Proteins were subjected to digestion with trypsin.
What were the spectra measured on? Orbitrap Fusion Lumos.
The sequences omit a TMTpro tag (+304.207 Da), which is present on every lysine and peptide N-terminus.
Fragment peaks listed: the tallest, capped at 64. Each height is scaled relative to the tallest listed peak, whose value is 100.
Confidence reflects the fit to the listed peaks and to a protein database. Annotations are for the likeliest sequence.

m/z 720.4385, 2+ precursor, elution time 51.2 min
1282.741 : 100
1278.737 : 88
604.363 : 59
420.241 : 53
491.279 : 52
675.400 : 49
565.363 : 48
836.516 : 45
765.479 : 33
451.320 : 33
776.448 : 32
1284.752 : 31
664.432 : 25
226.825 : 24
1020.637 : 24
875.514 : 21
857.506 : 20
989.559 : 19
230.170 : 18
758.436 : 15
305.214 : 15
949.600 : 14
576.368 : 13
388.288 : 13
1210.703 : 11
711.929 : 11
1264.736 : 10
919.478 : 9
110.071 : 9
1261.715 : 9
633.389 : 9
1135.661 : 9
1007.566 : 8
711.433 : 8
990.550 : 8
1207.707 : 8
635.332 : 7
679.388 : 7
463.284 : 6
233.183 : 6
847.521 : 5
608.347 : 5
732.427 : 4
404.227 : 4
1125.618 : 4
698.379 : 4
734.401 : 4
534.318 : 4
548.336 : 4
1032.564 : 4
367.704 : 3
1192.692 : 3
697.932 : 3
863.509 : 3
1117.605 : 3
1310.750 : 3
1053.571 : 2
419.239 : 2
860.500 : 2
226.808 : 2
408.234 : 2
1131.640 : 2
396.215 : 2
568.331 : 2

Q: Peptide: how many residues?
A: Length: 8 residues.

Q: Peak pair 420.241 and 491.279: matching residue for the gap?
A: The interval measures 71.038 and matches alanine (A), residue mass 71.037.

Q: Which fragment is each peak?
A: y1+ +K = 451.32 | y2+ +N = 565.36 | y3+ +V = 664.43 | y4+ +T = 765.48 | y5+ +A = 836.52 | y6+ +I = 949.60 | y7+ +A = 1020.64 | b1+ +D = 420.24 | b2+ +A = 491.28 | b3+ +I = 604.36 | b4+ +A = 675.40 | b5+ +T = 776.45 | b6+ +V = 875.51 | b7+ +N = 989.56 | y2-NH3+ = 548.34 | b5-H2O+ = 758.44 | b6-H2O+ = 857.51 | a2+ = 463.28 | a3+ = 576.37 | a6+ = 847.52 | precursor-H2O++ = 711.43 | precursor-NH3++ = 711.93 | cleaved tag = 305.21

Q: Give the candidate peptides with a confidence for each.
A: DAIATVNK (confident, 99%)

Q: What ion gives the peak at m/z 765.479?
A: Peak at m/z 765.479, assigned y4+: the last 4 residues (TVNK), charge 1+.

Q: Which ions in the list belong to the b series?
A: b1, b2, b3, b4, b5, b6 and b7.

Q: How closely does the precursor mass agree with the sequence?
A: theoretical_mz=720.4393; error=-1.1 ppm.

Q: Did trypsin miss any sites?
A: None present.